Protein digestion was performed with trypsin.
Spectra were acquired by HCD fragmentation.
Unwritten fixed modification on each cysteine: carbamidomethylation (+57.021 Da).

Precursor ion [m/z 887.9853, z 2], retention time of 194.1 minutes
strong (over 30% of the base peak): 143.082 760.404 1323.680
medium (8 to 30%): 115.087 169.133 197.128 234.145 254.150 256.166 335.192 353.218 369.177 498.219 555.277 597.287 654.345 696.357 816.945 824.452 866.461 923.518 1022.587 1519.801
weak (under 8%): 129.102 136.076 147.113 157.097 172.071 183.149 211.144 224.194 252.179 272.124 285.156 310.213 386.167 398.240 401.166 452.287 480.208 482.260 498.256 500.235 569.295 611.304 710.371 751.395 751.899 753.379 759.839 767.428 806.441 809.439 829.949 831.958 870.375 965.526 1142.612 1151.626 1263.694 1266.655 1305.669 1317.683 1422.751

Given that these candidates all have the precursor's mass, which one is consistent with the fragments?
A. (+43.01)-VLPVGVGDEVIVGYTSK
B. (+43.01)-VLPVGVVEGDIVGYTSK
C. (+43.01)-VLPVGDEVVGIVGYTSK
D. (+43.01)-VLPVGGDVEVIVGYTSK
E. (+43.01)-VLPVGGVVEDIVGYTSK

(+43.01)-VLPVGDEVVGIVGYTSK, candidate C. The number of matched b and y ions is 17 for A, 17 for B, 22 for C, 17 for D and 17 for E.

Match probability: 99%
Peak annotations: y15^2 at 760.404, b1 at 143.082, y13 at 1323.680, y8 at 824.452, internal PV-28 at 169.133, y16^2 at 816.945, y15 at 1519.801, y9 at 923.518, internal PV at 197.128, y5 at 555.277, b2 at 256.166, internal PVGDE at 498.219, internal PVGDEV at 597.287, internal PVGD at 369.177, a1 at 115.087, y6 at 654.345, y3 at 335.192, internal PVG at 254.150, b3 at 353.218, y10 at 1022.587, y2 at 234.145, y12 at 1266.655, y14 at 1422.751, y11 at 1151.626, y1 at 147.113, y15-18^2 M+1 at 751.899, y4 at 498.256, b7 at 753.379, y15-18^2 at 751.395, Imm-Y at 136.076, internal LPV at 310.213, internal LP at 211.144, y7 at 767.428, internal VGDE at 401.166, y1-18 at 129.102, internal VGD at 272.124, y13-18 at 1305.669, internal VG at 157.097, b4 at 452.287, y8-18 at 806.441, internal LP-28 at 183.149